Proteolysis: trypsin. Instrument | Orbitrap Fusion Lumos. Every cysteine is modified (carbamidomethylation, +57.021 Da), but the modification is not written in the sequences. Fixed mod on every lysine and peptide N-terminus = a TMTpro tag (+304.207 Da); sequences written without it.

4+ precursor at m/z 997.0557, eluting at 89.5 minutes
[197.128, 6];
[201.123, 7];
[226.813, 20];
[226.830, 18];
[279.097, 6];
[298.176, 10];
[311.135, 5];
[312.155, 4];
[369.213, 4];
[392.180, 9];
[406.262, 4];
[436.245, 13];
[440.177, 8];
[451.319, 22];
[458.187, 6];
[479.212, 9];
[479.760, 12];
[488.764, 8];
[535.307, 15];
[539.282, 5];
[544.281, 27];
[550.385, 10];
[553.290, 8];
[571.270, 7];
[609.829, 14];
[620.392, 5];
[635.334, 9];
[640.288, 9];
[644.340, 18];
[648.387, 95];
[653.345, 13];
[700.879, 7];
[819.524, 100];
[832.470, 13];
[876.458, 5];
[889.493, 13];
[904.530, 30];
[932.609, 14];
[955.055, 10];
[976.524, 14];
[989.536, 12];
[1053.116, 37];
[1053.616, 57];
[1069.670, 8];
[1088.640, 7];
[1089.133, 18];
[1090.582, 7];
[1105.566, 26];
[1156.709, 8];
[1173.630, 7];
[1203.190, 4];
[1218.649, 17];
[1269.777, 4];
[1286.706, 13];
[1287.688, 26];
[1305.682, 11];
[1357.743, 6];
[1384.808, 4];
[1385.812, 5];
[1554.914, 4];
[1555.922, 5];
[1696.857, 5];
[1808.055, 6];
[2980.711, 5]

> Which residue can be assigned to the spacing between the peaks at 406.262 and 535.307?
The observed gap, 129.045, agrees with the residue mass of glutamine (Q) with deamidation, 129.043.

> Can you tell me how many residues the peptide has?
33 residues in total.

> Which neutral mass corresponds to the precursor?
3984.194 Da. Working: subtract the proton mass 1.00728 from the m/z, then multiply by 4.

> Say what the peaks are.
451.32 -> y1 +K, 550.39 -> y2 +V, 819.52 -> y5 +PTA, 932.61 -> y6 +I, 1069.67 -> y7 +H, 1269.78 -> y9 +LS, 1384.81 -> y10 +D, 1554.91 -> y12 +AV, 1808.06 -> y15 +PGV, 904.53 -> y15²⁺, 955.06 -> y16²⁺ +T, 1053.12 -> y18²⁺ +PV, 1088.64 -> y19²⁺ +A, 406.26 -> b1 +T, 535.31 -> b2 +Q[+0.9840], 648.39 -> b3 +L, 832.47 -> b5 +PS, 889.49 -> b6 +G, 976.52 -> b7 +S, 1105.57 -> b8 +E, 1218.65 -> b9 +L, 1305.68 -> b10 +S, 1696.86 -> b13 +LYD, 620.39 -> a3, 197.13 -> internal-PV, 201.12 -> internal-LS, 279.10 -> internal-YD, 298.18 -> internal-LPS, 369.21 -> internal-APVT, 392.18 -> internal-LYD, 458.19 -> internal-PSGSE, 479.21 -> internal-SLYD, 539.28 -> internal-PGVAVD, 571.27 -> internal-PSGSEL, 1053.62 -> y18²⁺+i, 1089.13 -> y19²⁺+i, 1385.81 -> y10+i, 1555.92 -> y12+i

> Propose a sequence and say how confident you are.
TQ[+0.9840]LPSGSELSLYDIAPVTPGVAVDLSHIPTAVK (prob. 99%)

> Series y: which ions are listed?
y1, y2, y5, y6, y7, y9, y10, y12, y15, y16, y18 and y19.

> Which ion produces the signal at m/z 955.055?
The signal at m/z 955.055 is annotated y16²⁺: the last 16 residues (TPGVAVDLSHIPTAVK), charge 2+.